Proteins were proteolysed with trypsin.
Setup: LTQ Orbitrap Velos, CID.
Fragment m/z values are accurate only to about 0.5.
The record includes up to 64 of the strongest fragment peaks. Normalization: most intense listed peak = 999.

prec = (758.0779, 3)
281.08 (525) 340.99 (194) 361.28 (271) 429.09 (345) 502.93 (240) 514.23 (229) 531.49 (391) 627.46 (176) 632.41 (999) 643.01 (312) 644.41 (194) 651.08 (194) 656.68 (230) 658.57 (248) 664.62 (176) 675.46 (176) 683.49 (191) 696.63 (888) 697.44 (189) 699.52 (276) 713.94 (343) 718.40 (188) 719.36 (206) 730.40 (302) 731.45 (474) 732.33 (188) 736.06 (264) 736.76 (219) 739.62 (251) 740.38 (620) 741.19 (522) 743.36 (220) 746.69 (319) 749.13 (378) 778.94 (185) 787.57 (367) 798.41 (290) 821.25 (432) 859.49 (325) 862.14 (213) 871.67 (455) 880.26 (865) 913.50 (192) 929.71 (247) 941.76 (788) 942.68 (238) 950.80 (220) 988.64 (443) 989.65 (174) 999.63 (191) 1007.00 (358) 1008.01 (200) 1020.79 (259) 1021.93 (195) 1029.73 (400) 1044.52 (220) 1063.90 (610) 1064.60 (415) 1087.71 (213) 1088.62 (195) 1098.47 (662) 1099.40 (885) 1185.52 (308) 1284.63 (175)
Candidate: TLEAVGQVNSWVEQVTTGLIK
Reliability: 0.99
Close rivals: none
PTMs: none; Backbone bonds with an ion: 15 of 20; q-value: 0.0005; Precursor neutral mass: 2271.212 Da; Order not fixed by the main ion series: T1-L2, E3-A4, G6-Q7, N9-S10, T17-G18
Ions assigned:
y5	531.49
y6	632.41
y7	731.45
y8	859.49
y9	988.64
y10	1087.71
y14(2+)	787.57
y16(2+)	880.26
y17(2+)	929.71
y19(2+)	1029.73
b5	514.23
b7	699.52
b8	798.41
b10	999.63
b11	1185.52
b12	1284.63
b12(2+)	643.01
b15(2+)	821.25
b16(2+)	871.67
b18(2+)	950.80
b19(2+)	1007.00
b20(2+)	1063.90
y7 iso1	732.33
y9 iso1	989.65